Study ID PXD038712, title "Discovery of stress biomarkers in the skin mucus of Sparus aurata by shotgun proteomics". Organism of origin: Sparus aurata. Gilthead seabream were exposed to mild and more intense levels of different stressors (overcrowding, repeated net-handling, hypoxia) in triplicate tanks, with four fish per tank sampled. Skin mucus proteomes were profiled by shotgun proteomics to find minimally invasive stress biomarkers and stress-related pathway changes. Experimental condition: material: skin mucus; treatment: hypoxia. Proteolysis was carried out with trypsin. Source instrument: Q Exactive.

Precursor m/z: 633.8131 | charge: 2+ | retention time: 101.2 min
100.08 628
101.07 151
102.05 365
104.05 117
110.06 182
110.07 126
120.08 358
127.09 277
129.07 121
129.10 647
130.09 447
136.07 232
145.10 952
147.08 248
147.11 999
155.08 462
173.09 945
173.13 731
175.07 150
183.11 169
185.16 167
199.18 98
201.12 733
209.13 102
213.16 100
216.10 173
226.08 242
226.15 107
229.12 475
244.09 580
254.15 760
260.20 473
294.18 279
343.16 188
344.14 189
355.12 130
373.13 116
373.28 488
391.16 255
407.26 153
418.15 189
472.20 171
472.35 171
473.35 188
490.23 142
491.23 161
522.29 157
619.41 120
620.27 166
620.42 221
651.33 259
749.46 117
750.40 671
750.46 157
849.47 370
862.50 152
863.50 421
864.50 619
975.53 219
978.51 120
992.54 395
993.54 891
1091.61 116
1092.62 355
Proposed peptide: SSNEVVEDLFK
Confidence: almost certain
Modifications: none
Chemical formula: C55H87N13O21
Calculated mass: 1265.6139 Da
Precursor mass error: -1.8 ppm
Share of listed intensity explained: 28%
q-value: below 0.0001
Taxon: Sparus aurata
Precursor neutral mass: 1265.612 Da
Annotated peaks: y(1) at 147.11, y(6) at 750.40, y(1)-H2O at 129.10, y(1)-NH3 at 130.09, y(7) at 849.47, Imm-E at 102.05, Imm-F at 120.08, y(2) at 294.18, y(5) at 651.33, a(2) at 147.08, b(4) at 418.15, int. VED at 344.14, int. NEV at 343.16, y(4) at 522.29, y(3) at 407.26, b(2) at 175.07, y(8) at 978.51